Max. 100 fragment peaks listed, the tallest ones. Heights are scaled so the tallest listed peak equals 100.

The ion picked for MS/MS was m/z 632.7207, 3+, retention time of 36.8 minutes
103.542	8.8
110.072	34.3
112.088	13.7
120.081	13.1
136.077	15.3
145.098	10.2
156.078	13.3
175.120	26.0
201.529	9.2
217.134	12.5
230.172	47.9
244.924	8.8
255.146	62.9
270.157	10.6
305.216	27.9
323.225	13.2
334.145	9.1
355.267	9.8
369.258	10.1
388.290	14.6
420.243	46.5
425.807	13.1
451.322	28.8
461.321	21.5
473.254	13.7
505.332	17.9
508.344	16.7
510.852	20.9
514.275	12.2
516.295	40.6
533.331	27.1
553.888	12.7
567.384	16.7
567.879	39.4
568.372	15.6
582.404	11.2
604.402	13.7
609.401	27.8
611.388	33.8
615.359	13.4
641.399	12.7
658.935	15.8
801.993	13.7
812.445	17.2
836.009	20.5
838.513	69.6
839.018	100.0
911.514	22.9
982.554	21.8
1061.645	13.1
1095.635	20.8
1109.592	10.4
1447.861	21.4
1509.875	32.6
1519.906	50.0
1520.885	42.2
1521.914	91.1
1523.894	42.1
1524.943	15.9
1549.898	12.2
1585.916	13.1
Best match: [+304.2071]-K[+304.2071]LAVNM[+15.9949]VPFPR
Posterior probability: 99%
Not ruled out: none close
Modified residues: a TMTpro tag on the N-terminus, a TMTpro tag on K1 and oxidation on M6; Chemical formula: C75[13C]14H148N18[15N]4O20S; Monoisotopic mass: 1895.1312 Da; Precursor error: +4.8 ppm; Share of listed intensity explained: 29%; Cleavages seen: 8 of 10; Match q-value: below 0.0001; Residues the ladder does not order: P8-P10
Peak assignments: 175.120 y1; 516.295 y4; 615.359 y5; 369.258 b1²⁺; 425.807 b2²⁺; 461.321 b3²⁺; 510.852 b4²⁺; 567.879 b5²⁺; 641.399 b6²⁺; 255.146 y2-NH3; 812.445 y7-CH4SO; 911.514 y8-CH4SO; 982.554 y9-CH4SO; 1095.635 y10-CH4SO; 611.388 parent-CH4SO³⁺; 112.088 Imm-R-NH3; 120.081 Imm-F; 305.216 whole tag

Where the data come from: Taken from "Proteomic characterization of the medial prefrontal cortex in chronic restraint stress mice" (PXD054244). Source organism: Mus musculus. Enzyme used for proteolysis: trypsin. Mass spectrometer used: Orbitrap Fusion Lumos.